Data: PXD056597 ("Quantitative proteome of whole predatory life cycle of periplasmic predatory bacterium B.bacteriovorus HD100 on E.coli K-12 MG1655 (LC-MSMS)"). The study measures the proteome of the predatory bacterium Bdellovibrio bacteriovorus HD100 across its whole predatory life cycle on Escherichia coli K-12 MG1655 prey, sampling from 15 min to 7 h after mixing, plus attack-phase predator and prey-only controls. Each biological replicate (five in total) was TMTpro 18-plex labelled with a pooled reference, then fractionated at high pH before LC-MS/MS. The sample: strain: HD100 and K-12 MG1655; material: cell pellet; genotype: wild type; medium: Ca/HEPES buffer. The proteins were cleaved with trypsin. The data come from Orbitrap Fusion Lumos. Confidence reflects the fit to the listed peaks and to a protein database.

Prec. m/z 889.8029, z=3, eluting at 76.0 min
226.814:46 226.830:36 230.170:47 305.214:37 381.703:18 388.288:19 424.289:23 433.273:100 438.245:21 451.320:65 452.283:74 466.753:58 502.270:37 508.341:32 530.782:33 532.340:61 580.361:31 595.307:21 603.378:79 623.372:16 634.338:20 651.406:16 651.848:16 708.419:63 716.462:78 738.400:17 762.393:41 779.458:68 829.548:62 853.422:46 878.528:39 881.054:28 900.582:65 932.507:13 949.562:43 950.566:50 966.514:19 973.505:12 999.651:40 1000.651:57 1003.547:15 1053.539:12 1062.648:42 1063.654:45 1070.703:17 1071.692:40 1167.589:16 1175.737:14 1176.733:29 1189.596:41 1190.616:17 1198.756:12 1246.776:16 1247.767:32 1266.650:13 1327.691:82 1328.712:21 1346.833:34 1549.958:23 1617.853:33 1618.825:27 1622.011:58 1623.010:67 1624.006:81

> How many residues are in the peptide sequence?
20 amino acid residues.

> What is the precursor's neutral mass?
2666.387 Da, which is the difference m/z − 1.00728 multiplied by 3.

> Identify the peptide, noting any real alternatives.
1. [TMTpro]-EAEQLGAGEIVVNSIDDDGK[TMTpro], 99%

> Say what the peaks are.
whole tag at 305.214; y1 at 451.320; y2 at 508.341; y3 at 623.372; b3 at 634.338; y4 at 738.400; b4 at 762.393; y5 at 853.422; b6 at 932.507; y6 at 966.514; b7 at 1003.547; y7 at 1053.539; y8 at 1167.589; b9 at 1189.596; y9 at 1266.650
Likely also present: [TMTpro]-QVAILAVAGAEK[TMTpro] (2+, m/z 889.55): b2 at 532.340; y2 at 580.361; b3 at 603.378; y4 at 708.419; b4 at 716.462; y5 at 779.458; b5 at 829.548; y6 at 878.528; b6 at 900.582; y7 at 949.562; b7 at 999.651; y8 at 1062.648; y9 at 1175.737; b10 at 1198.756; y10 at 1246.776